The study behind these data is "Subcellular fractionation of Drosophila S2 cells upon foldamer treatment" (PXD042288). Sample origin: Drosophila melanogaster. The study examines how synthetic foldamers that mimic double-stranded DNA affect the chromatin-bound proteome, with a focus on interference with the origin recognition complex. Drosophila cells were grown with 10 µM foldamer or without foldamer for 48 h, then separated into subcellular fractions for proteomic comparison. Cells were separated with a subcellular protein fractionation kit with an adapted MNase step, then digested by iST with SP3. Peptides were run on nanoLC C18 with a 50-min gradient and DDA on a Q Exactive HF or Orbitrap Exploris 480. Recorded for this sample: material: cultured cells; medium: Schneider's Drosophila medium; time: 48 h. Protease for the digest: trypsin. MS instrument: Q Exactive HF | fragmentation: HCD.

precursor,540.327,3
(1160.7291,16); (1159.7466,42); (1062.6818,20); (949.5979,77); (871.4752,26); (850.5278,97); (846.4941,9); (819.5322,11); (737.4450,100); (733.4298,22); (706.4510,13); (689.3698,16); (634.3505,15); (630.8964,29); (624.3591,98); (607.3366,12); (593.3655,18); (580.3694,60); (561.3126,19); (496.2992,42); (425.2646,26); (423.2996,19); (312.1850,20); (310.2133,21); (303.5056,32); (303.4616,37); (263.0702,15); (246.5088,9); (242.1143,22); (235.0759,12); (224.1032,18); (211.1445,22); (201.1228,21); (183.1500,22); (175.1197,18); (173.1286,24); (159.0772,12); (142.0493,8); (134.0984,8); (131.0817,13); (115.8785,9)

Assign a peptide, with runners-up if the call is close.
1. GTTVTPIVLLQALHR (confident, 99%)

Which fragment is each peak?
ion	m/z
a2	131.0817
b2	159.0772
int(TV-CO)	173.1286
y1	175.1197
int(PI-CO)	183.1500
int(TV)	201.1228
int(PI)	211.1445
b3-H2O	242.1143
int(PIV)	310.2133
int(PIVL)	423.2996
y3	425.2646
y4	496.2992
y10^2	580.3694
y5-NH3	607.3366
y5	624.3591
y11^2	630.8964
y6	737.4450
y7	850.5278
y8	949.5979
y9	1062.6818
y10	1159.7466

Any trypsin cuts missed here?
Count: 0.